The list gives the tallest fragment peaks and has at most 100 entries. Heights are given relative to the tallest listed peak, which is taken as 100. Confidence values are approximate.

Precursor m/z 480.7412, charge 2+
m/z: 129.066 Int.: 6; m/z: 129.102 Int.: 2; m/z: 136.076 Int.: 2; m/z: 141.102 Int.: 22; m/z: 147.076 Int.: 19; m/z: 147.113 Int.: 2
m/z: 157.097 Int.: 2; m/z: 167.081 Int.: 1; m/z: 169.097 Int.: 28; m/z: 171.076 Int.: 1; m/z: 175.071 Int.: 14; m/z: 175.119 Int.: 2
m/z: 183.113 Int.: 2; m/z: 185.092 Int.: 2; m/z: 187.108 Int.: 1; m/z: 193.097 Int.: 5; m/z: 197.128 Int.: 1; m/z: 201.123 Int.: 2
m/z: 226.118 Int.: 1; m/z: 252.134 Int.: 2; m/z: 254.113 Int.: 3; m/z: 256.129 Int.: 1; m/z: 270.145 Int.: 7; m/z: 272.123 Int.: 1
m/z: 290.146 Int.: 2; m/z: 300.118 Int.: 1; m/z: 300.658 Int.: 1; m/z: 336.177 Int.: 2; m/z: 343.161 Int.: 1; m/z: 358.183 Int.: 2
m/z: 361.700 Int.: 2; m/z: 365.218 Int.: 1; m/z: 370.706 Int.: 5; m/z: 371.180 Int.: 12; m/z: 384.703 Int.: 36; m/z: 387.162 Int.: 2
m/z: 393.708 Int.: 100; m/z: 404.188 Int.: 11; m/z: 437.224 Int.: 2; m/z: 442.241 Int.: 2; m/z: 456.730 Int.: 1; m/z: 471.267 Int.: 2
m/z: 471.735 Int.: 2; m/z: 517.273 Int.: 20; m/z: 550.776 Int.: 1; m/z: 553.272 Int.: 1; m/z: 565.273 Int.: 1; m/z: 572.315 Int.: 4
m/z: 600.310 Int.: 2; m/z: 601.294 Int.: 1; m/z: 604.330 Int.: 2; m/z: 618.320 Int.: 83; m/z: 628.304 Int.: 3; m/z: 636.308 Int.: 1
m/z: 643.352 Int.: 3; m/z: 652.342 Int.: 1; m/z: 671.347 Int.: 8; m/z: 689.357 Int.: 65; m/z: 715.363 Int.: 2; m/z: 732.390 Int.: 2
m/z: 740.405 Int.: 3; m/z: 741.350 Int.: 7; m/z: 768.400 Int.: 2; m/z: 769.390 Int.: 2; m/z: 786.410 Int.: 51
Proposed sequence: SSPATADK[Formyl]R (90%)
Modifications: formylation on K8; Mass error: +0.6 ppm; Cleavages seen: 6 of 8; Measured neutral mass: 959.468 Da
Fragment annotation:
| m/z | ion |
|---|---|
| 175.12 | y1 |
| 517.27 | y4 |
| 618.32 | y5 |
| 689.36 | y6 |
| 786.41 | y7 |
| 393.71 | y7++ |
| 437.22 | y8++ |
| 175.07 | b2 |
| 272.12 | b3 |
| 343.16 | b4 |
| 600.31 | y5-H2O |
| 601.29 | y5-NH3 |
| 300.66 | y5-H2O++ |
| 671.35 | y6-H2O |
| 336.18 | y6-H2O++ |
| 768.40 | y7-H2O |
| 769.39 | y7-NH3 |
| 384.70 | y7-H2O++ |
| 254.11 | b3-H2O |
| 147.08 | a2 |
| 471.74 | prec-H2O++ |
| 141.10 | internal-PA-CO |
| 157.10 | internal-SP-CO |
| 167.08 | internal-SP-H2O |
| 169.10 | internal-PA |
| 185.09 | internal-SP |
| 252.13 | internal-PAT-H2O |
| 256.13 | internal-SPA |
| 270.15 | internal-PAT |

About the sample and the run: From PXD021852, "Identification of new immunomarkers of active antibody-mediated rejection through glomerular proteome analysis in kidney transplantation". Organism(s): Homo sapiens. Cleavage enzyme: trypsin. The instrument in this experiment was Orbitrap Fusion Lumos.